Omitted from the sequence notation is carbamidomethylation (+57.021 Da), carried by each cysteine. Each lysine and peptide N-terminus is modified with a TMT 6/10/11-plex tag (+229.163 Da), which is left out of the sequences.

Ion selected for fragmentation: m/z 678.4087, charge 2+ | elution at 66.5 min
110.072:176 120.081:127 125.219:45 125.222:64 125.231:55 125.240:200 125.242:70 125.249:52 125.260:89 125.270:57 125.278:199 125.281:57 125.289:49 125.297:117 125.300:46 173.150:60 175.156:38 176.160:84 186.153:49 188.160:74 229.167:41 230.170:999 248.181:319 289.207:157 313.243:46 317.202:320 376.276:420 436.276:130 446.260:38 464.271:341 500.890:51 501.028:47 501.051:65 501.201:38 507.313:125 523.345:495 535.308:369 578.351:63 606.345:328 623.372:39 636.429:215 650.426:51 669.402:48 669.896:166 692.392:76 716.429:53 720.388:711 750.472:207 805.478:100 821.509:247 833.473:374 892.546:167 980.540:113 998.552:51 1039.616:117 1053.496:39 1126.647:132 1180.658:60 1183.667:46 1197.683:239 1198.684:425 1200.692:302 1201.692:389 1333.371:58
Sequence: SFAANIFK [99%]
Elemental formula: C59[13C]8H104N12[15N]2O15 | Monoisotopic mass: 1354.8015 Da | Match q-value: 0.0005 | Taxon: Gadus morhua | Precursor neutral mass: 1354.803 Da | Residues whose order the peaks leave open: none
What each peak is:
230.170	cleaved tag
720.388	b5
523.345	y2
376.276	y1
833.473	b6
535.308	b3
464.271	b2
606.345	b4
317.202	b1
821.509	y5
636.429	y3
750.472	y4
892.546	y6
669.896	precursor-NH3++
289.207	a1
436.276	a2
120.081	immonium F
507.313	a3
1039.616	y7
980.540	b7
805.478	a6
692.392	a5
578.351	a4
669.402	precursor-H2O++
446.260	b2-H2O

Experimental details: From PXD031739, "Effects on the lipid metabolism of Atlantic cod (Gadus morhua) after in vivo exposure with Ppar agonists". The analysed material came from Gadus morhua. Conditions of this sample: material: liver. Protein cleavage by trypsin. How were the spectra acquired? On Q Exactive, using HCD.